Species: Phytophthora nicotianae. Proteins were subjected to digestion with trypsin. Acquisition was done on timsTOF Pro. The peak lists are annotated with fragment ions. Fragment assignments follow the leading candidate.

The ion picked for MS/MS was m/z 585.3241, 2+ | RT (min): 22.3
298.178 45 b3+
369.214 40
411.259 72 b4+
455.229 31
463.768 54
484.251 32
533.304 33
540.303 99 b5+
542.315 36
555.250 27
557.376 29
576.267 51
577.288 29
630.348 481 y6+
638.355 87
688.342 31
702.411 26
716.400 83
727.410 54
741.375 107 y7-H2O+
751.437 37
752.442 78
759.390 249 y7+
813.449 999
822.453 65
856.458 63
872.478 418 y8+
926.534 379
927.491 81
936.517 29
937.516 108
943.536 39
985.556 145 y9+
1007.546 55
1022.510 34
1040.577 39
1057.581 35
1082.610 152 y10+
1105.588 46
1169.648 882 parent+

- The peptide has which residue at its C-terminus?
  K, that is, lysine.

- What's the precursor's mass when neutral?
  Subtract 1.00728 from the m/z and multiply the result by 2: 1168.634 Da.

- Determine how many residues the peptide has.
  A total of 11 residues.

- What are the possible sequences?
  SPLLEPGSIEK
ID confidence: very high, 99%
Next best: n/a

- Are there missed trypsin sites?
  Missed sites: 0.

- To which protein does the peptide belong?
  Proteasome subunit alpha type (AM587_10011840, W2G0V2), residues 56 to 66.